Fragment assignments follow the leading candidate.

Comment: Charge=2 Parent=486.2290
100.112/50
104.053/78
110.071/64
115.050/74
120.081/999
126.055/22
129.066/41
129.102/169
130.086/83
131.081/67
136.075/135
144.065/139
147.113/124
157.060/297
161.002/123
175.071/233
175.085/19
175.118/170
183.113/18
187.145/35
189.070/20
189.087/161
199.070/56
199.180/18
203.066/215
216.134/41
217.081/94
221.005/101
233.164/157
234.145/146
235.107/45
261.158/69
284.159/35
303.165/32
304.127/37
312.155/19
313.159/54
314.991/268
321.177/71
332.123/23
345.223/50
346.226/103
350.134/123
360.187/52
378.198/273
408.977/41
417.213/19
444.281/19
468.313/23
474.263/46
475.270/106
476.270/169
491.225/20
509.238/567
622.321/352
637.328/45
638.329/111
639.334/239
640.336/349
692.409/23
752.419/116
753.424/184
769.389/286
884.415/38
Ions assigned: 147.113 is y1; 234.145 is y2; 321.177 is y3; 378.198 is y4; 509.238 is y5; 622.321 is y6; 769.389 is y7; 884.415 is y8; 203.066 is b2; 350.134 is b3; 129.102 is y1-H2O; 130.086 is y1-NH3; 216.134 is y2-H2O; 303.165 is y3-H2O; 360.187 is y4-H2O; 491.225 is y5-H2O; 332.123 is b3-H2O; 175.071 is a2; 189.070 is int(MG); 233.164 is int(FL-CO); 261.158 is int(FL); 104.053 is imm(M); 120.081 is imm(F)
Proposed peptide: SDFLMGSSK, confident, 99%
PTMs: none | Chemical formula: C41H66N10O15S | Calculated monoisotopic mass: 970.4430 Da | Share of listed intensity explained: 52% | Protein: Diacylglycerol kinase zeta (DGKZ, Q13574) | Organism: Homo sapiens | Stretches of unproven order: none

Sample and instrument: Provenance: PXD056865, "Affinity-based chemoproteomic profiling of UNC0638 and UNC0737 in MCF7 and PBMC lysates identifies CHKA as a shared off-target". Sample origin: Homo sapiens. Conditions of this sample: strain: peripheral blood mononuclear cells; material: whole cell lysate; extract: affinity pull-down on immobilised UNC0965 (biotinylated UNC0638). Peptides were produced with trypsin as the protease. Acquisition was done on Q Exactive. Processing: isotope clusters collapsed and converted to charge 1; other peaks left as measured.